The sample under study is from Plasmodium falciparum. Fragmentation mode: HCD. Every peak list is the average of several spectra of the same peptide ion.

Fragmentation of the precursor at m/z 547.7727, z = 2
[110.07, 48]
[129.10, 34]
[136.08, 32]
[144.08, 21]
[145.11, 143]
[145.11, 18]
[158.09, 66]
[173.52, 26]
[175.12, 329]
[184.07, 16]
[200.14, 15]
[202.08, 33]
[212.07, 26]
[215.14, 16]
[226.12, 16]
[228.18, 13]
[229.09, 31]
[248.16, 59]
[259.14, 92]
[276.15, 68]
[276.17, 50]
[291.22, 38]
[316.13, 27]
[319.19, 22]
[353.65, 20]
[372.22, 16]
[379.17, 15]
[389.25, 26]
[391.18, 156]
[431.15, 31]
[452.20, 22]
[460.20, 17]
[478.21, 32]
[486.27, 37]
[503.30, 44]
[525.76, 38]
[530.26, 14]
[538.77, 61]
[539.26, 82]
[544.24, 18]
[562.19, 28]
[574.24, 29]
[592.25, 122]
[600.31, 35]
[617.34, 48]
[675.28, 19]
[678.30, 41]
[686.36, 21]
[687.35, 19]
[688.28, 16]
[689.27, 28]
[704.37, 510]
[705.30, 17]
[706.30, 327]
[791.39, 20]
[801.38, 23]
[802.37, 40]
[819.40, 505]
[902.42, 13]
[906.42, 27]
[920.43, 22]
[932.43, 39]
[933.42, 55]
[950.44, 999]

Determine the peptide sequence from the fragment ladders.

Precursor neutral mass is 1093.531 Da (m/z 547.7727, charge state 2+).

y ions, from the C-terminus, starting at water plus a proton (19.018):
y1 175.12: +156.10 = R
y2 276.17: +101.05 = T
y3 389.25: +113.08 = L/I
y4 503.30: +114.05 = N
y5 617.34: +114.04 = N
y6 704.37: +87.03 = S
What remains between the final y ion and the whole peptide (MH+)? 390.17 = a mass that would fit D + M, after taking off the terminal +144.10

The b-ion series, read from the N-terminus, with a start of 1.007 (one proton):
b1 276.15: +275.14 = M with the terminal +144.10
b2 391.18: +115.03 = D
b3 478.21: +87.03 = S
b4 592.25: +114.04 = N
b5 706.30: +114.05 = N
b7 920.43: +214.13 = a mass that would fit L/I + T
What is left from the last b ion to MH+ less water: 156.10 = R

We match the spectrum to [+144.1021]-MDSNNITR, calculated mass 1093.531 Da. The mass differences alone cannot distinguish L from I.

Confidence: confident, 99%
Marked peaks:
| m/z | ion |
|---|---|
| 704.37 | y6 |
| 175.12 | y1 |
| 706.30 | b5 |
| 391.18 | b2 |
| 145.11 | tag ion |
| 592.25 | b4 |
| 259.14 | y2-NH3 |
| 539.26 | precursor-NH3^2 |
| 276.15 | b1 |
| 158.09 | y1-NH3 |
| 538.77 | precursor-H2O^2 |
| 248.16 | a1 |
| 276.17 | y2 |
| 617.34 | y5 |
| 503.30 | y4 |
| 678.30 | a5 |
| 486.27 | y4-NH3 |
| 600.31 | y5-NH3 |
| 202.08 | int. SN |
| 478.21 | b3 |
| 431.15 | int. DSNN |
| 229.09 | int. NN |
| 574.24 | b4-H2O |
| 689.27 | b5-NH3 |
| 316.13 | int. SNN |
| 389.25 | y3 |
| 920.43 | b7 |
| 686.36 | y6-H2O |
| 687.35 | y6-NH3 |
| 460.20 | b3-H2O |
| 688.28 | b5-H2O |
| 215.14 | int. IT |
| 372.22 | y3-NH3 |
| 184.07 | int. SN-H2O |
| 902.42 | b7-H2O |